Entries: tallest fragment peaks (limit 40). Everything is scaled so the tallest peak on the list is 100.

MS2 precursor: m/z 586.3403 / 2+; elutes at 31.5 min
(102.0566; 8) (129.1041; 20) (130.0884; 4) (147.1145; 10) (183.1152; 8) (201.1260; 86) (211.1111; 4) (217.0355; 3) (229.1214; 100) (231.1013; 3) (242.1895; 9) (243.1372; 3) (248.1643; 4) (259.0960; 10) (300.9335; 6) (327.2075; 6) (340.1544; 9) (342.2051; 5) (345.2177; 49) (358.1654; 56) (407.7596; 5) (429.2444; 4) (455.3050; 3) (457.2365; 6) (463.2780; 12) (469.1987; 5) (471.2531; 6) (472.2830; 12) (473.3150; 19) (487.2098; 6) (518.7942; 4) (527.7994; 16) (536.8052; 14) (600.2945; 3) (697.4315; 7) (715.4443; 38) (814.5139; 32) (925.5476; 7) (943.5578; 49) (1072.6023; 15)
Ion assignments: 147.1145 is y1 +K | 248.1643 is y2 +T | 345.2177 is y3 +P | 473.3150 is y4 +K | 715.4443 is y6 +EL | 814.5139 is y7 +V | 407.7596 is y7²⁺ | 943.5578 is y8 +E | 472.2830 is y8²⁺ | 1072.6023 is y9 +E | 536.8052 is y9²⁺ | 229.1214 is b2 +VE | 358.1654 is b3 +E | 457.2365 is b4 +V | 129.1041 is y1-H2O | 130.0884 is y1-NH3 | 327.2075 is y3-H2O | 455.3050 is y4-H2O | 697.4315 is y6-H2O | 925.5476 is y8-H2O | 463.2780 is y8-H2O²⁺ | 527.7994 is y9-H2O²⁺ | 211.1111 is b2-H2O | 340.1544 is b3-H2O | 201.1260 is a2 | 231.1013 is int. EE-CO | 242.1895 is int. LK | 243.1372 is int. EL | 259.0960 is int. EE | 342.2051 is int. VEL | 471.2531 is int. EVEL | 487.2098 is int. EEVE | 102.0566 is E immonium
Candidate peptides:
#1 VEEVELKPTK (prob. 99%)
Molecular formula: C52H90N12O18; Calculated monoisotopic mass: 1170.6496 Da; Precursor error: +14.0 ppm; Intensity explained: 95%; Bonds covered: 8 of 9; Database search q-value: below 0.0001; Residues the ladder does not order: E5-L6

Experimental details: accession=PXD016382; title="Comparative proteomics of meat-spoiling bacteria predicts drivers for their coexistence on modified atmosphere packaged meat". Sample conditions: material: bacterial cells; medium: meat simulation medium; time: exponential growth phase. Protein cleavage by trypsin. Which instrument and fragmentation? Q Exactive HF-X and HCD.